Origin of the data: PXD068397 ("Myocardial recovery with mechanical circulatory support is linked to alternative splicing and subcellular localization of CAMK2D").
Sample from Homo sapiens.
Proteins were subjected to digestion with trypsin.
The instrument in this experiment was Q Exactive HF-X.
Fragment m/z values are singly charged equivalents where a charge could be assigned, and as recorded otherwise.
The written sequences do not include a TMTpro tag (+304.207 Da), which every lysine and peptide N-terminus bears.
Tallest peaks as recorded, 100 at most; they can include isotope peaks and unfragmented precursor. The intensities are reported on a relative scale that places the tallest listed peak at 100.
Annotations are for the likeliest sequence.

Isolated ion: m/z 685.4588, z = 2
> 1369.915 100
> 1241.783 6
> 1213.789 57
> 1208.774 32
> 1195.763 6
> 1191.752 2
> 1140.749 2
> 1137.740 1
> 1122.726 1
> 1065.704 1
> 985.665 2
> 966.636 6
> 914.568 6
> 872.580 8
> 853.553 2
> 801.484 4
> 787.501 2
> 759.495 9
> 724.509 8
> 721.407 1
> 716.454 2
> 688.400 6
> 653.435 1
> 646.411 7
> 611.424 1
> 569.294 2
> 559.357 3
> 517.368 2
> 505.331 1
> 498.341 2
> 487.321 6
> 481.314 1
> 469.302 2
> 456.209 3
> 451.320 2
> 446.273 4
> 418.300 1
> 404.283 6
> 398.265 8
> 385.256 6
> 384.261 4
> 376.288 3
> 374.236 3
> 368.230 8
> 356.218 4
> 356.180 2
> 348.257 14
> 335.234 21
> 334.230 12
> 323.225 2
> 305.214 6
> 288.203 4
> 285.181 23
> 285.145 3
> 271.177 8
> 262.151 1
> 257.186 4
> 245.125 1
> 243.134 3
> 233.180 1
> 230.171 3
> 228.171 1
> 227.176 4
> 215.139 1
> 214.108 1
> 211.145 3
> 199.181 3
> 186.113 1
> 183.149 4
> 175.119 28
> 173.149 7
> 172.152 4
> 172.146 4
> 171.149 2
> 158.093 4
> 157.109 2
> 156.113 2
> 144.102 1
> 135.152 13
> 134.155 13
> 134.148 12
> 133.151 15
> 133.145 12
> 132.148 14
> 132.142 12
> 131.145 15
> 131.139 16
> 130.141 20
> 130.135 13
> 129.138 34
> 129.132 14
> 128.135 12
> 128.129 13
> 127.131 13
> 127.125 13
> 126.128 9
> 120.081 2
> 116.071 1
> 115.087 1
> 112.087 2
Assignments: y1 +R 175.119 | y2 +I 288.203 | y3 +P 385.256 | y4 +L 498.341 | y5 +L 611.424 | y6 +L 724.509 | y7 +E 853.553 | y8 +L 966.636 | b1 +V 404.283 | b2 +L 517.368 | b3 +E 646.411 | b4 +L 759.495 | b5 +L 872.580 | b6 +L 985.665 | y1-H2O 157.109 | y1-NH3 158.093 | y2-NH3 271.177 | y3-NH3 368.230 | y4-NH3 481.314 | a1 376.288 | precursor 1369.915 | int. LEL 356.218 | int. LELL 469.302 | R-NH3 immonium 112.087 | whole tag 305.214 | tag reporter 126.128 | tag reporter 127.125 | tag reporter 127.131 | tag reporter 128.129 | tag reporter 128.135 | tag reporter 129.132 | tag reporter 129.138 | tag reporter 130.135 | tag reporter 130.141 | tag reporter 131.139 | tag reporter 131.145 | tag reporter 132.142 | tag reporter 132.148 | tag reporter 133.145 | tag reporter 133.151 | tag reporter 134.148 | tag reporter 134.155 | tag reporter 135.152
Putative peptide: VLELLLPIR (almost certain)
Calculated monoisotopic mass: 1368.9029 Da
Error: +0.1 ppm
Share of listed intensity explained: 62%
Cleavages seen: 8 of 8
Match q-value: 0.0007
From protein: Tetratricopeptide repeat protein 38 (TTC38, Q5R3I4)
Position in protein: 394-402
Precursor neutral mass: 1368.903 Da
Residues whose order the peaks leave open: none